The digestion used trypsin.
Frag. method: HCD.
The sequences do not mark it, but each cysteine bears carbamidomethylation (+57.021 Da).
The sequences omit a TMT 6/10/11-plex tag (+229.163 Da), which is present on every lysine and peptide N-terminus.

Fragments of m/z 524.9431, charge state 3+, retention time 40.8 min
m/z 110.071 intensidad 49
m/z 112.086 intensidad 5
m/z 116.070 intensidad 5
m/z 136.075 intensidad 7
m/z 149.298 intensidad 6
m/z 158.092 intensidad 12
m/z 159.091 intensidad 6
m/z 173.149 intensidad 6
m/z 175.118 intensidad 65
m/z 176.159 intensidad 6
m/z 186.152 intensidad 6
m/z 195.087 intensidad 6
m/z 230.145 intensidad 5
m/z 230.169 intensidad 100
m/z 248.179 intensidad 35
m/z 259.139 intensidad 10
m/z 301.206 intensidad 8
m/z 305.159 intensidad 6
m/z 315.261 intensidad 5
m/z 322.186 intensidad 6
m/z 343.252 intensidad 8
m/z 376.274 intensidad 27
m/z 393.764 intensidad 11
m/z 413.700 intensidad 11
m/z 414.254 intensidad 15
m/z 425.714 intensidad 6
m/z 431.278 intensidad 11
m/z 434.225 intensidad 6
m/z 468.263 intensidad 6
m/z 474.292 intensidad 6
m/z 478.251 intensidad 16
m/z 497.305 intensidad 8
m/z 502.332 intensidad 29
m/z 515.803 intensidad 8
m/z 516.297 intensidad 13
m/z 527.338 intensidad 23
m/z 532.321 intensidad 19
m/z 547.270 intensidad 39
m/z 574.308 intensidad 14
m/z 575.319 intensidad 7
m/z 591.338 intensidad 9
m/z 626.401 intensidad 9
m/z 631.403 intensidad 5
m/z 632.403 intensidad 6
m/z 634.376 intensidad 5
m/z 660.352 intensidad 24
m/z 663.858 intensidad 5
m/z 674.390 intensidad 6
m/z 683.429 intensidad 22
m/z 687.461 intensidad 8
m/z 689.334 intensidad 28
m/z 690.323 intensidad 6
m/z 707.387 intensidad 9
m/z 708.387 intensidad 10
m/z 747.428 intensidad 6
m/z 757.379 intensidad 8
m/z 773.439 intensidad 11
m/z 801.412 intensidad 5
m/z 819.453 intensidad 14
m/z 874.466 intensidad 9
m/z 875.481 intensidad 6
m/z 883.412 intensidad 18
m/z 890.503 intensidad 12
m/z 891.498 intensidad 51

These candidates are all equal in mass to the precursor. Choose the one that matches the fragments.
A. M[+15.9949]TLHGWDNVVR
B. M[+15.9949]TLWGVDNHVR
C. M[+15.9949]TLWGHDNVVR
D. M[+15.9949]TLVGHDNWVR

Option D: M[+15.9949]TLVGHDNWVR.

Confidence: 99%
Annotation: 230.169 intact tag; 175.118 y1+; 110.071 H immonium; 689.334 y5+; 527.338 b3-CH4SO+; 683.429 b5-CH4SO+; 883.412 y7+; 478.251 b2+; 414.254 b2-CH4SO+; 574.308 y4+; 158.092 y1-NH3+; 413.700 y6++; 591.338 b3+; 626.401 b4-CH4SO+; 747.428 b5+; 159.091 W immonium; 112.086 R-NH3 immonium